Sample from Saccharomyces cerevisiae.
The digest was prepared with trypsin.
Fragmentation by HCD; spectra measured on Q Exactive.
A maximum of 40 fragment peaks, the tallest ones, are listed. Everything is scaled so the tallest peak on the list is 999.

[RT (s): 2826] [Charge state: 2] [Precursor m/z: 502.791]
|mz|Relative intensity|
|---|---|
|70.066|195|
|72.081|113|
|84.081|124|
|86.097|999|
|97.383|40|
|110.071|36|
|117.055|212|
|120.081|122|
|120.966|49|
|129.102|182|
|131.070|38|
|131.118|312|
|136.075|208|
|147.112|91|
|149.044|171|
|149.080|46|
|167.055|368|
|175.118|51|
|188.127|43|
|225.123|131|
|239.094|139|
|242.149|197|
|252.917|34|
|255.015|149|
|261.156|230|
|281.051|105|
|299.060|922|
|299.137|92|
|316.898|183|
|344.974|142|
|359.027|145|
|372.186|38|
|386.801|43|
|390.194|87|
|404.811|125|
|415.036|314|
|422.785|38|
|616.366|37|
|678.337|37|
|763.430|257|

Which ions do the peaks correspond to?
y1 147.112, y2 261.156, y3 390.194, y5 616.366, y6 763.430, b2 242.149, y1-18 129.102, b2-17 225.123, b3-17 372.186, imm. K-17 84.081, imm. L/I 86.097, imm. F 120.081

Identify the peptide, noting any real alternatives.
LQFLIENK (confidence 0.99)

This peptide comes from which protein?
Membrane-anchored lipid-binding protein LAM1 (LAM1, P38851), residues 691 to 698.

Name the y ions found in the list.
y1, y2, y3, y5 and y6.

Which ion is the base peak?
m/z 86.097 is labelled imm. L/I, which refers to the immonium ion of leucine or isoleucine.

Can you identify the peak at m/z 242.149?
The m/z 242.149 peak is b2, meaning the first 2 residues (LQ), charge 1+.